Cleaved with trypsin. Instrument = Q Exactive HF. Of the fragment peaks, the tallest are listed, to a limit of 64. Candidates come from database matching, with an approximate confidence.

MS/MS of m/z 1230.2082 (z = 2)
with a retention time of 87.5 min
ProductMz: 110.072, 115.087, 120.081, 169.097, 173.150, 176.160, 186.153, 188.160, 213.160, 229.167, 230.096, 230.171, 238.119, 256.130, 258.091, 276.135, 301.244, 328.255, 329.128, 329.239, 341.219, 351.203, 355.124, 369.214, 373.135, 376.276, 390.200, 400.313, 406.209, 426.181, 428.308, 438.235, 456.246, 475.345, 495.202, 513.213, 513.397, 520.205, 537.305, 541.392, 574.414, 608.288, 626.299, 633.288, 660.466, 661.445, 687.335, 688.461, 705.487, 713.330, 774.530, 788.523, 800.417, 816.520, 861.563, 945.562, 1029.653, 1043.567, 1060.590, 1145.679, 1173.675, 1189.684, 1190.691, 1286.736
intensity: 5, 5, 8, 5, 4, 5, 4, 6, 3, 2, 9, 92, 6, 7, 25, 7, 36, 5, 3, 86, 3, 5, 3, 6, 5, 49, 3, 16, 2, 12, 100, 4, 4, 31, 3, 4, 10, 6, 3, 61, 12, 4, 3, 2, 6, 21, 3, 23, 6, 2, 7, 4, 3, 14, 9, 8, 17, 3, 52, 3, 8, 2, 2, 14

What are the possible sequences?
[+229.1629]-VVIFQEDIPC[+57.0215]PASLSVVK[+229.1629]
Estimated confidence: firm
Also possible: none in contention

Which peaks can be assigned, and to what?
ion	m/z
y1	376.276
y2	475.345
y3	574.414
y4	661.445
y5	774.530
y6	861.563
y8	1029.653
y9	1189.684
y10	1286.736
b1	329.239
b2	428.308
b3	541.392
b4	688.461
b5	816.520
b6	945.562
b7	1060.590
b8	1173.675
b7-NH3	1043.567
a1	301.244
a2	400.313
a3	513.397
a4	660.466
a5	788.523
a8	1145.679
PA internal	169.097
VI internal	213.160
PC[+57.0215]-CO internal	230.096
PAS-H2O internal	238.119
PAS internal	256.130
PC[+57.0215] internal	258.091
FQ internal	276.135
C[+57.0215]PA internal	329.128
QED-H2O internal	355.124
PASL internal	369.214
QED internal	373.135
PC[+57.0215]PA internal	426.181
PASLS internal	456.246
PC[+57.0215]PAS internal	513.213
FQED internal	520.205
PC[+57.0215]PASL internal	626.299
imm(F)	120.081
tag ion	230.171
y9 isotope	1190.691

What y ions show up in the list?
y1, y2, y3, y4, y5, y6, y8, y9 and y10.

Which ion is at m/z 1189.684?
The ion y9 accounts for m/z 1189.684: the last 9 residues (CPASLSVVK), charge 1+.

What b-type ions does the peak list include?
b1, b2, b3, b4, b5, b6, b7 and b8.